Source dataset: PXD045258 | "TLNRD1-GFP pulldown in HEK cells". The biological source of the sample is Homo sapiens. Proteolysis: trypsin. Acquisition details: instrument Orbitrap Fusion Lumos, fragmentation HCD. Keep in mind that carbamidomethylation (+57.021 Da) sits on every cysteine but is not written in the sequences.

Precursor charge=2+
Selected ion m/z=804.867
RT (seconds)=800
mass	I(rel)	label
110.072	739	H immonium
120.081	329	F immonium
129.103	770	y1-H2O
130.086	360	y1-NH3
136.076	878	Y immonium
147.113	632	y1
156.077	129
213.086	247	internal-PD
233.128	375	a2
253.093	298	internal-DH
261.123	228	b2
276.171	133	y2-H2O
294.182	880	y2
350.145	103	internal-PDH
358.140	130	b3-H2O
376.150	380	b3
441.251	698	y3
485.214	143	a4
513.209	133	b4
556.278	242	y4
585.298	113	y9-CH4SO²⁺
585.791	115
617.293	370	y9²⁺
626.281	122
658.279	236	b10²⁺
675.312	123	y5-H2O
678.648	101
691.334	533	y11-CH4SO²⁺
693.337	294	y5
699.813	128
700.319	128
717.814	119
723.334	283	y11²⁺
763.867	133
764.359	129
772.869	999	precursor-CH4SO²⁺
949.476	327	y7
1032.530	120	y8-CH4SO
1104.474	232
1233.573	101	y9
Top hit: YPDHM(ox)KQHDFFK
Posterior probability: 99%
Mods: oxidation on M5
Elemental formula: C74H101N19O20S
Calculated mass: 1607.7191 Da
Backbone bonds with an ion: 10 of 11
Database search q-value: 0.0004
Measured neutral mass: 1607.719 Da
Order not shown by the fragments: K6-Q7